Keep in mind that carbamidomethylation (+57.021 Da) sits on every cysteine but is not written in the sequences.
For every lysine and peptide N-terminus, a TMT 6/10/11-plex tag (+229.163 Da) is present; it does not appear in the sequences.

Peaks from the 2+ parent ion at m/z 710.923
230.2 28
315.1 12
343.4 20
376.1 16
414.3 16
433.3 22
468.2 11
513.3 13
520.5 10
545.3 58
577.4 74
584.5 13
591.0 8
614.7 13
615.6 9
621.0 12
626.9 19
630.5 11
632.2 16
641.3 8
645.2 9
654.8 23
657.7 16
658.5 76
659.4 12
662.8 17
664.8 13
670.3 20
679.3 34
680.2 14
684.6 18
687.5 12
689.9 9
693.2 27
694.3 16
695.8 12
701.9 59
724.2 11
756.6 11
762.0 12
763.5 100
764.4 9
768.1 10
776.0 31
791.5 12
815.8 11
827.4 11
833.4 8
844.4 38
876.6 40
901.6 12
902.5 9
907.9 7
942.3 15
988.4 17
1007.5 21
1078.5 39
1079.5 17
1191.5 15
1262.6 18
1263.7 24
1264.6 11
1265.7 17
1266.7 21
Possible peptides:
- IAMLWGSGK (0.99)
Modified residues: only the fixed ones
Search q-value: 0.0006
Observed mass: 1419.831 Da
Ions assigned:
mz,ion
376.1,y(1)
433.3,y(2)
520.5,y(3)
577.4,y(4)
763.5,y(5)
876.6,y(6)
1007.5,y(7)
1078.5,y(8)
343.4,b(1)
414.3,b(2)
545.3,b(3)
658.5,b(4)
844.4,b(5)
901.6,b(6)
988.4,b(7)
315.1,a(1)
701.9,prec-H2O++
659.4,b(4) 13C
764.4,y(5) 13C
902.5,b(6) 13C
1079.5,y(8) 13C

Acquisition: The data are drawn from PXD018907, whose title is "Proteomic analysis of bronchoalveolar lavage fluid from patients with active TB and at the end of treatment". The sample comes from Homo sapiens. Recorded for this sample: material: bronchoalveolar lavage fluid supernatant; mixed groups: active TB pretreatment and end of treatment in one TMT set; extract: albumin and IgG depleted, C18 StageTip fractionated peptides; fraction: fraction 10. For digestion, trypsin was used. Spectra from Orbitrap Fusion Lumos, fragmentation method CID. Low-resolution MS/MS; allow 0.5 m/z on fragment masses.